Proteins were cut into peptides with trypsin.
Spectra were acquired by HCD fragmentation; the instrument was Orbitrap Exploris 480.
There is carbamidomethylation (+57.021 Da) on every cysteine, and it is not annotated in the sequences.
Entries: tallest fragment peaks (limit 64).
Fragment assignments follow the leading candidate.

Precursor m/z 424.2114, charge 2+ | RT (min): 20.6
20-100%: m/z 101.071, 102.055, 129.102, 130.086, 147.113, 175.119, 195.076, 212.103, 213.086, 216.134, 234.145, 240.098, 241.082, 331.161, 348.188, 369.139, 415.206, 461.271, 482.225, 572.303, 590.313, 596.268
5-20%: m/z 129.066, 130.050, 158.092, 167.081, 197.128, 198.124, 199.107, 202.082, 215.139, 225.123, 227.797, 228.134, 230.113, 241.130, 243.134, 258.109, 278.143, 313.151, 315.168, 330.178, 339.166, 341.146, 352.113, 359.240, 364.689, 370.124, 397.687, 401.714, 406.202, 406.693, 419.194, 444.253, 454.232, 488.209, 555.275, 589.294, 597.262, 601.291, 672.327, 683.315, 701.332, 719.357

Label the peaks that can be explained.
147.11 -> y(1) +K; 234.15 -> y(2) +S; 348.19 -> y(3) +N; 461.27 -> y(4) +L; 590.31 -> y(5) +E; 719.36 -> y(6) +E; 258.11 -> b(2) +QE; 129.10 -> y(1)-H2O; 130.09 -> y(1)-NH3; 216.13 -> y(2)-H2O; 330.18 -> y(3)-H2O; 331.16 -> y(3)-NH3; 572.30 -> y(5)-H2O; 240.10 -> b(2)-H2O; 241.08 -> b(2)-NH3; 369.14 -> b(3)-H2O; 370.12 -> b(3)-NH3; 482.23 -> b(4)-H2O; 596.27 -> b(5)-H2O; 101.07 -> a(1); 230.11 -> a(2); 415.21 -> precursor-H2O^2; 202.08 -> int NS; 215.14 -> int EL-CO; 225.12 -> int EL-H2O; 228.13 -> int LN; 243.13 -> int EL; 315.17 -> int LNS; 102.06 -> imm E

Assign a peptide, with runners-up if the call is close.
QEELNSK - 99%

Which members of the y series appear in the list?
y1, y2, y3, y4, y5 and y6.

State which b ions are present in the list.
b2.

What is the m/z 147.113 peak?
At m/z 147.113: y(1), corresponding to the last residue (K), charge 1+.

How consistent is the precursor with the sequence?
Calculation gives m/z 424.2114, hence an error of -0.1 ppm.